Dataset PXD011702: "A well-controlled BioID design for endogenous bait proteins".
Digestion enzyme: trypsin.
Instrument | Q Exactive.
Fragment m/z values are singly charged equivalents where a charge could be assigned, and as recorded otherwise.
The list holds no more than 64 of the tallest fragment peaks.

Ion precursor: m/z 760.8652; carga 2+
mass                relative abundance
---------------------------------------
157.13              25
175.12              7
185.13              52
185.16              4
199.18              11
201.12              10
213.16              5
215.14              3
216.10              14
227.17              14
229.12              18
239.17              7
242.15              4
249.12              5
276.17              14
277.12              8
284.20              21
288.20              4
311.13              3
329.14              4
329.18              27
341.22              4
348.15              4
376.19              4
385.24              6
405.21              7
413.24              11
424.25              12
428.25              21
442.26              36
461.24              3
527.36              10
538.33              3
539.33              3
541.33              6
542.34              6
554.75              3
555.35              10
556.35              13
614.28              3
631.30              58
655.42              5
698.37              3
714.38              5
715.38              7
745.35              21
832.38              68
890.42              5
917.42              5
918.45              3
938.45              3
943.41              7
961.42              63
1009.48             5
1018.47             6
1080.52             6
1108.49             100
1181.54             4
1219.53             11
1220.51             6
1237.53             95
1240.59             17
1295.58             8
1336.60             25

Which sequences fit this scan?
ALVEFESNPEETR - very high

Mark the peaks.
1108.49 y9+, 1237.53 y10+, 832.38 y7+, 961.42 y8+, 631.30 y5+, 185.13 b2+, 1336.60 y11+, 157.13 a2+, 745.35 y6+, 284.20 b3+, 229.12 internal VE, 276.17 y2+, 413.24 b4+, 1219.53 y10-H2O+, 201.12 internal VE-CO, 277.12 internal EF, 405.21 y3+, 175.12 y1+, 943.41 y8-H2O+, 385.24 a4+, 1220.51 y10-NH3+, 213.16 internal LV, 249.12 internal EF-CO, 890.42 b8+, 376.19 internal VEF, 185.16 internal LV-CO, 554.75 y9++, 614.28 y5-NH3+

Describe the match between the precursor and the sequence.
Computed m/z 760.8650, giving +0.3 ppm error.